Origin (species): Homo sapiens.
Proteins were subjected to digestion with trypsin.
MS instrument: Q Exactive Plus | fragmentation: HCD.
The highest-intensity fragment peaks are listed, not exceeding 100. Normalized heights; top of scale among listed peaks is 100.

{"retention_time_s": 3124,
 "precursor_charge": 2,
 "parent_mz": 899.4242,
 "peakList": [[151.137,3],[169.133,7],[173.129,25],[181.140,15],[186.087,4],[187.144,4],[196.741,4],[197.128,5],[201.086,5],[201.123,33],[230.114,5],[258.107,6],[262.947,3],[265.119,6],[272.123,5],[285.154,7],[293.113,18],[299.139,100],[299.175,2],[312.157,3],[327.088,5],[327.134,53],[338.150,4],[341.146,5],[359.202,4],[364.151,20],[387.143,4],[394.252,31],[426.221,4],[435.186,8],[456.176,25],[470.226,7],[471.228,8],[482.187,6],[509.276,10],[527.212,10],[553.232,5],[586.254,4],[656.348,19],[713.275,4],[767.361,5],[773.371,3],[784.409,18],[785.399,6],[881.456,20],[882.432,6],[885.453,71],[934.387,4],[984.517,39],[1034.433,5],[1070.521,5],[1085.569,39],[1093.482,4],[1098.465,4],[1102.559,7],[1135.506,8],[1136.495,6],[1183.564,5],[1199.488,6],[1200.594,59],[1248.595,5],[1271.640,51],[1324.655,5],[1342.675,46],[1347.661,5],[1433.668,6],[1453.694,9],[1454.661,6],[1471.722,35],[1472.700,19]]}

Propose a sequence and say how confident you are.
YYEAADTVTQFDNVR(+6.02)
Match confidence: very high

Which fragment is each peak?
  173.129 int(TV-CO)
  181.140 y1
  201.086 int(EA)
  201.123 int(TV)
  230.114 int(TQ)
  258.107 int(AAD)
  265.119 int(YE-CO)
  272.123 int(EAA)
  293.113 int(YE)
  299.139 a2
  327.134 b2
  364.151 int(YEA)
  394.252 y3
  435.186 int(YEAA)
  456.176 b3
  509.276 y4
  527.212 b4
  656.348 y5
  713.275 b6
  784.409 y6
  885.453 y7
  984.517 y8
  1085.569 y9
  1183.564 y10-NH3
  1200.594 y10
  1271.640 y11
  1324.655 y12-H2O
  1342.675 y12
  1453.694 y13-H2O
  1454.661 y13-NH3
  1471.722 y13

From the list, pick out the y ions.
y1, y3, y4, y5, y6, y7, y8, y9, y10, y11, y12 and y13.